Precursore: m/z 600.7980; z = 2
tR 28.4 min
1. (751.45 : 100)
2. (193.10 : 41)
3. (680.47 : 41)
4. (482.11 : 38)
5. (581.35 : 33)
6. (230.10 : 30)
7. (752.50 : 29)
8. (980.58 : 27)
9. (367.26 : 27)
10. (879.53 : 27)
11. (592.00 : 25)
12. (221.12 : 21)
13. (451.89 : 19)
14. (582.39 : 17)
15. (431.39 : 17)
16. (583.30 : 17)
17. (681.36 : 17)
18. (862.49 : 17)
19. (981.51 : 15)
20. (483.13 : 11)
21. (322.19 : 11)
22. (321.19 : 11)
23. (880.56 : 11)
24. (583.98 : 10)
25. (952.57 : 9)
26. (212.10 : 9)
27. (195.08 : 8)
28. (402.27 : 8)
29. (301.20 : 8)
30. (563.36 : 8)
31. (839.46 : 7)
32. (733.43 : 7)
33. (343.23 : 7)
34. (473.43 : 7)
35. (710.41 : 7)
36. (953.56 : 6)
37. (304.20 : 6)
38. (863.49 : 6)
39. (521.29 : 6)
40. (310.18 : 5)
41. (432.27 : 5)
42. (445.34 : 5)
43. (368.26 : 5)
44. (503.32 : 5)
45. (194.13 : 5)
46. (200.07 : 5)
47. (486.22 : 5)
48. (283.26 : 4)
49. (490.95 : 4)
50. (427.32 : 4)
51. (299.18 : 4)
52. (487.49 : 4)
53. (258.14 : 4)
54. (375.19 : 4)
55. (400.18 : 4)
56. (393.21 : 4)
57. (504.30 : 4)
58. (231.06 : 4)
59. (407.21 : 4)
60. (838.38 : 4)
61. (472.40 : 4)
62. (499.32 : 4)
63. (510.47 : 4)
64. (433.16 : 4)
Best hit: GYTQAVVDGYK
Probability: 0.99
PTMs: none; Monoisotopic mass: 1199.5823 Da; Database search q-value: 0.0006; Precursor neutral mass: 1199.581 Da; Residues the ladder does not order: G1-Y2, V7-D8, Y10-K11
Matched peaks: 193.10 = a2 | 221.12 = b2 | 304.20 = b3-H2O | 310.18 = y2 | 322.19 = b3 | 367.26 = y3 | 368.26 = y3 isotope | 431.39 = y8-H2O^2 | 482.11 = y4 or y9-H2O^2 | 490.95 = y9^2 | 503.32 = b5-H2O | 521.29 = b5 | 581.35 = y5 | 592.00 = precursor-H2O^2 | 680.47 = y6 | 681.36 = y6 isotope | 733.43 = y7-H2O | 751.45 = y7 | 752.50 = y7 isotope | 862.49 = y8-NH3 | 879.53 = y8 | 880.56 = y8 isotope | 980.58 = y9 | 981.51 = y9 isotope

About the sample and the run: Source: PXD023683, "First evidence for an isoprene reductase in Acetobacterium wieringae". The sample: organism: enrichment culture (Acetobacterium wieringae and Comamonas sp.); material: cells; medium: H2/bicarbonate minimal medium; treatment: isoprene; time: 10 days. Peptides were produced with trypsin as the protease. Measured on Orbitrap Fusion Lumos (HCD). The fragment scans are low resolution (about ±0.5 m/z).